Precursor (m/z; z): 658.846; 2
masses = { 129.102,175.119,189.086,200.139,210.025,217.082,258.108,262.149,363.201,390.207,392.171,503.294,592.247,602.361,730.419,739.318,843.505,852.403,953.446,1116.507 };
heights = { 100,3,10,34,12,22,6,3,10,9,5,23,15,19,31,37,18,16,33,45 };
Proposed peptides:
#1 SEEQLQVLQSR [confident, 99%]
Modifications: none
Chemical formula: C54H93N17O21
Monoisotopic mass: 1315.6732 Da
Explained intensity: 31%
Bonds covered: 8 of 10
Protein: Lipoprotein (PP_4199, Q88F99)
Position in protein: 95-105
Order not fixed by the main ion series: S1-E2, E3-Q4
Ion assignments:
175.119,y1
189.086,a2
217.082,b2
262.149,y2
390.207,y3
503.294,y4
602.361,y5
730.419,y6
843.505,y7
Likely co-fragmented peptide: AKYTLFAEGC[+57.0215]R, charge 2, m/z 658.33; its peaks: b2 200.139, b3 363.201, y3 392.171, y5 592.247, y6 739.318, y7 852.403, y8 953.446, y9 1116.507

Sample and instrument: In terms of species, the sample is from Pseudomonas putida KT2440. Experimental condition: strain: PaW85 (KT2440 isogenic); material: whole cells; genotype: rluA deletion; medium: M9 glucose + casamino acids; time: mid-log phase. Protease for the digest: trypsin. The mass spectrometer was LTQ Orbitrap XL.